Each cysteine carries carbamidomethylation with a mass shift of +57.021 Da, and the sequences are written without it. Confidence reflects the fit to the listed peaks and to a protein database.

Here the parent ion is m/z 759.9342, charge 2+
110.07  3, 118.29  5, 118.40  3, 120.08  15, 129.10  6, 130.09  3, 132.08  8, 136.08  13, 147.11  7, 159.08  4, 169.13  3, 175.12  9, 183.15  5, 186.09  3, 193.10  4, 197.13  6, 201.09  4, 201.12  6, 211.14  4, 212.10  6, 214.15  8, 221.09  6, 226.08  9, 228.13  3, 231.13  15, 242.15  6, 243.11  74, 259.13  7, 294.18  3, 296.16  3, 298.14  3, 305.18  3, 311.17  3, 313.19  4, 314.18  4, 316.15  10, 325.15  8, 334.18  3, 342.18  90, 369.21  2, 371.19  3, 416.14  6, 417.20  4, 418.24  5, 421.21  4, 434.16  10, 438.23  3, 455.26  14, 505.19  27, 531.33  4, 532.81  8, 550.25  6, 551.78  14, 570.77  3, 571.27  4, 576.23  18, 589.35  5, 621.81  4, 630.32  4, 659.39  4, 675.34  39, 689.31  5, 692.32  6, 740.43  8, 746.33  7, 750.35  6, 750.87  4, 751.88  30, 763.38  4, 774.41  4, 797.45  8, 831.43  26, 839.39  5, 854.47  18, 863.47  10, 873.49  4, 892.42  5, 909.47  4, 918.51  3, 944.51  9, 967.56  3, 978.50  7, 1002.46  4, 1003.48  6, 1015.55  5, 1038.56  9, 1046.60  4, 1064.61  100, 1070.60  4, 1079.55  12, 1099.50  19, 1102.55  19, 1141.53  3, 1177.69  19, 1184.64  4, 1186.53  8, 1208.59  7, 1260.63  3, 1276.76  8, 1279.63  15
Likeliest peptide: NQVLPIGGPGPALSAK (prob. 99%)
Mods: none
Molecular formula: C68H115N19O20
Monoisotopic mass: 1517.8566 Da
Cleavages seen: 9 of 15
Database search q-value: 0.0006
Residues the ladder does not order: N1-Q2, P9-L13, S14-A15
Marked peaks: 129.10 y1-18; 130.09 y1-17; 147.11 y1; 159.08 int(SA); 183.15 int(LP-28); 201.12 y2-17; 211.14 int(LP); 212.10 int(GGP); 226.08 b2-17; 228.13 int(QV); 243.11 b2; 305.18 y3; 314.18 a3; 325.15 b3-17; 342.18 b3; 369.21 int(PALS); 438.23 b4-17; 455.26 b4; 532.81 y12^2; 589.35 y13^2; 740.43 y8; 797.45 y9; 854.47 y10; 967.56 y11; 1046.60 y12-18; 1064.61 y12; 1177.69 y13; 1276.76 y14
Probably mixed in: QLAETDGFQLGSVR, charge 2, m/z 760.89; its peaks: 175.12 y1; 242.15 b2; 313.19 b3; 418.24 y4; 531.33 y5; 659.39 y6; 863.47 y8; 978.50 y9; 1079.55 y10; 1208.59 y11; 1279.63 y12

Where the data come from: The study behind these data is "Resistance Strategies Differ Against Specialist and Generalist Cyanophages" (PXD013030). Experimental condition: organism: Synechococcus; treatment: cyanophage infection. Digestion enzyme: trypsin. For these measurements the instrument was Q Exactive and fragmentation was done by HCD.